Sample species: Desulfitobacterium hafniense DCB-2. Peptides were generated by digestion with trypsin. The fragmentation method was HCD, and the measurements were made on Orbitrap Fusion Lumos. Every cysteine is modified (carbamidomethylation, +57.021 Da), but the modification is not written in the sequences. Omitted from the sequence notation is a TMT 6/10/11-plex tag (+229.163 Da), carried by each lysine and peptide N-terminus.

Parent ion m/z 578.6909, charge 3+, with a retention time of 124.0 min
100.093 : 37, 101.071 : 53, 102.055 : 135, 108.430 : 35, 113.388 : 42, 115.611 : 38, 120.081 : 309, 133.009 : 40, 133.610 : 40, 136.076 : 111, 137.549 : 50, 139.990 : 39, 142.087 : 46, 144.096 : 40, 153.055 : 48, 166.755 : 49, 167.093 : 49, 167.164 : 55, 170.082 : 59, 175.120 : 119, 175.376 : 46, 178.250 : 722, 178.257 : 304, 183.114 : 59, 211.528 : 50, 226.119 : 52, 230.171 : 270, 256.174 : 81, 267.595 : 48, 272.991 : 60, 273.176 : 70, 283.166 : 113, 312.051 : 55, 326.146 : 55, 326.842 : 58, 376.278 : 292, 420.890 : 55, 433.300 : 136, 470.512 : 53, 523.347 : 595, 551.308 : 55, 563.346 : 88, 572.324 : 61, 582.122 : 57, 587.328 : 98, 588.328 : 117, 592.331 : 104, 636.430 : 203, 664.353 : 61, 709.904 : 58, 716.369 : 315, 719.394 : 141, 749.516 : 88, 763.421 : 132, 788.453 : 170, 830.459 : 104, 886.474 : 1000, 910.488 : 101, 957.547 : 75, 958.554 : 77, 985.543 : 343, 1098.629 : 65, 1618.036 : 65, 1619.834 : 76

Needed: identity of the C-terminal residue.
Lysine, written K.

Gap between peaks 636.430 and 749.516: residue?
The spacing comes out at 113.086. That corresponds to leucine or isoleucine (L/I), residue mass 113.084.

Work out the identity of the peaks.
886.47 b6 | 523.35 y2 | 985.54 b7 | 716.37 b4 | 120.08 F immonium | 376.28 y1 | 230.17 intact tag | 636.43 y3 | 102.06 E immonium | 587.33 b3 | 749.52 y4 | 958.55 a7 13C | 957.55 a7 | 1098.63 b8

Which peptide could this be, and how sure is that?
LEDELGVLLFK (prob. 99%)

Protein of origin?
Transcriptional regulator, LysR family (Dhaf_4866, B8G0C5), residues 39 to 49.

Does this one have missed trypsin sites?
No site was missed.

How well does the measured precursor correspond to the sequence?
Calculated m/z 578.6866 implies an error of +7.4 ppm.